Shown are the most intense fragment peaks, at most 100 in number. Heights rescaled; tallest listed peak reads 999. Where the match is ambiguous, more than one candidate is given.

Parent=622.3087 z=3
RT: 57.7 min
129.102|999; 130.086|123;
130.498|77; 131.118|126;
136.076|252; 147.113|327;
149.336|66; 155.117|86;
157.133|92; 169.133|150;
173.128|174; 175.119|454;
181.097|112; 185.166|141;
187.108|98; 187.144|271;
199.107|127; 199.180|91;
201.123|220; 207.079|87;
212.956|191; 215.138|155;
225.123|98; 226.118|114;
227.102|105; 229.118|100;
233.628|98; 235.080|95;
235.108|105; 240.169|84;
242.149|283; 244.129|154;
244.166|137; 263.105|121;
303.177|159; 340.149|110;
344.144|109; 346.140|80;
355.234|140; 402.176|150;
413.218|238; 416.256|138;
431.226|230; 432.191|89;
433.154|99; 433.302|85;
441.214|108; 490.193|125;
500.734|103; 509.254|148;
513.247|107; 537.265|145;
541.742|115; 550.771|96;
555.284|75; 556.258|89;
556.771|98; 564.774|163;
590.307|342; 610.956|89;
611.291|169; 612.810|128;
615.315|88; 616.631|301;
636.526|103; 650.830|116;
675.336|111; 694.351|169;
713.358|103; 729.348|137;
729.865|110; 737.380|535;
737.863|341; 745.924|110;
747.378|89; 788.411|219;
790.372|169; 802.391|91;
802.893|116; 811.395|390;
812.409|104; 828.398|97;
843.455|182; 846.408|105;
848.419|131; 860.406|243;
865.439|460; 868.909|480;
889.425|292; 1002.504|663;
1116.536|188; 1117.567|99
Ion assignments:
mz,ion
175.12,y1 +R
303.18,y2 +Q
416.26,y3 +I
590.31,y4 +C[Propionamide]
737.38,y5 +F
865.44,y6 +Q
1002.50,y7 +H
1116.54,y8 +N
615.32,y9^2 +L
650.83,y10^2 +A
694.35,y11^2 +S
737.86,y12^2 +S
811.40,y13^2 +F
868.91,y14^2 +D
244.13,b2 +KD
564.77,b10^2
848.42,y6-17
729.35,y12-17^2
802.39,y13-18^2
802.89,y13-17^2
860.41,y14-17^2
226.12,b2-18
227.10,b2-17
846.41,b8-17
556.26,b10-17^2
616.63,prec-17^3
Proposed peptide: KDFSSALNHQFC[Propionamide]IQR
Conf.: 99%
Elemental formula: C81H125N25O24S | Mass error: -0.4 ppm | Matched intensity: 39% | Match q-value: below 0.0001 | Protein: N-acetylneuraminate lyase (NPL, Q29RY9) | Organism: Bos taurus | Neutral mass: 1863.904 Da | Residues the ladder does not order: none

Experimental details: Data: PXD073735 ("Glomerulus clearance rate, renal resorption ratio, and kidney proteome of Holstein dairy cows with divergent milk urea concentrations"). Sample from Bos taurus. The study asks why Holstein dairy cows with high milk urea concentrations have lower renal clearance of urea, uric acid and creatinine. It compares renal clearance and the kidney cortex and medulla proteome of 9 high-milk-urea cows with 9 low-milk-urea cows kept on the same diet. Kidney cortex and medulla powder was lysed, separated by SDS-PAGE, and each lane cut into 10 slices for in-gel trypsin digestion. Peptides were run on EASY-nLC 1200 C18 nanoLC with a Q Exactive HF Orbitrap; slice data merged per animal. Conditions of this sample: strain: German Holstein; material: kidney cortex and medulla; medium: total mixed ration, 15% crude protein. The proteins were cleaved with trypsin. MS instrument: Q Exactive HF.